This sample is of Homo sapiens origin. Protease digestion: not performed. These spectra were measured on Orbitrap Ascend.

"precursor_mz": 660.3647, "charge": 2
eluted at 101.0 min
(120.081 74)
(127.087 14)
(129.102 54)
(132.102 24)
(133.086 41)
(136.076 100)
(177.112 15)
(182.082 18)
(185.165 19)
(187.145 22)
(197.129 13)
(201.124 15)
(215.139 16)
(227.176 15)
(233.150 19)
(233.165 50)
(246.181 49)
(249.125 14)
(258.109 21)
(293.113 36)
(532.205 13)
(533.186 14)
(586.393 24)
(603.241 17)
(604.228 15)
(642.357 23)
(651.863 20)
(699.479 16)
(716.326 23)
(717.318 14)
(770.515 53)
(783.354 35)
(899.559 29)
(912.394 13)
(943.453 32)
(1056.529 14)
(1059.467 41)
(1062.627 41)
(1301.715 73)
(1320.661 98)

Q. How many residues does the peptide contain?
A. The peptide has 11 residues.

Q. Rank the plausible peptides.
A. QEYEALLNIKV
Posterior probability: 99%

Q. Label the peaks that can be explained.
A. 136.076 immonium Y, 246.181 y2, 258.109 b2, 532.205 b4-H2O, 533.186 b4-NH3, 586.393 y5, 603.241 b5-H2O, 604.228 b5-NH3, 699.479 y6, 716.326 b6-H2O, 717.318 b6-NH3, 770.515 y7, 899.559 y8, 943.453 b8-H2O, 1056.529 b9-H2O, 1062.627 y9

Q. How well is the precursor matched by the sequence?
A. Taking 660.3639 as the calculated m/z, the error equals +1.2 ppm.

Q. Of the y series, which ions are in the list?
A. y2, y5, y6, y7, y8 and y9.

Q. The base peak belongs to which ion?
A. The peak at m/z 136.076 belongs to immonium Y, i.e. the immonium ion of tyrosine.

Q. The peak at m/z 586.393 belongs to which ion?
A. Ion: y5. m/z: 586.393. Corresponds to the last 5 residues (LNIKV), charge 1+.